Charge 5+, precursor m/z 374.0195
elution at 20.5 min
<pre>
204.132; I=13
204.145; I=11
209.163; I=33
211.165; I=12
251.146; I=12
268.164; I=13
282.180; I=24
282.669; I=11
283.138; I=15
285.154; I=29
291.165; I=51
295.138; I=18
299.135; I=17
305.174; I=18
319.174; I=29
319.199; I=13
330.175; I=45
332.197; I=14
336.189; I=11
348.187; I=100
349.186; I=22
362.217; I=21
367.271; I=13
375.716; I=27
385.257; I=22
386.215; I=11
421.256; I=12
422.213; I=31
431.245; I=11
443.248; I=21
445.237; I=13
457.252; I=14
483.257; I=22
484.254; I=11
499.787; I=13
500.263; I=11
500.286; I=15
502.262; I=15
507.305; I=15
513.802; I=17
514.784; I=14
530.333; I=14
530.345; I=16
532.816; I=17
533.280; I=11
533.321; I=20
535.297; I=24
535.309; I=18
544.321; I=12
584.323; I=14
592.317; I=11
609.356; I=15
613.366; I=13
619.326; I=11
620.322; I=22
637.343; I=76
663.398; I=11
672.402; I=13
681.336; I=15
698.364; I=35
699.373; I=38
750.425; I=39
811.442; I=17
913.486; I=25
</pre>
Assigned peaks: y2 +GK = 204.132, y3 +S = 291.165, y4 +G = 348.187, y5 +P = 445.237, y6 +G = 502.262, b3 +SKN = 330.175, b5 +GI = 500.286, b6 +H = 637.343, b6(2+) = 319.174, b7 +L = 750.425, b7(2+) = 375.716, b8 +Y = 913.486, b8(2+) = 457.252, y6-H2O = 484.254, b5-NH3 = 483.257, b6-H2O = 619.326, b6-NH3 = 620.322, int. PLG = 268.164, int. NGI = 285.154, int. GPGS = 299.135, int. GIHL = 421.256, int. NGIH = 422.213
Ranked matches:
1. SKNGIHLYLKPLGPGSGK: 99%
Modifications: none; Formula: C85H140N24O23; Calculated mass: 1865.0523 Da; Precursor mass error: +4.7 ppm; Cleavages seen: 10 of 17; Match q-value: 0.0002; Protein: Cytochrome P450 4B1 (Cyp4b1, Q64462); Position in protein: 494-511; Species: Mus musculus; Observed mass: 1865.061 Da; Order not shown by the fragments: S1-N3, G4-I5, L9-L12, G17-K18

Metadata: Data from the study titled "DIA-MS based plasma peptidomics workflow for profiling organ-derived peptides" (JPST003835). The sample under study is from Mus musculus. The spectra come from peptides that were not subjected to protease digestion. The data come from timsTOF HT.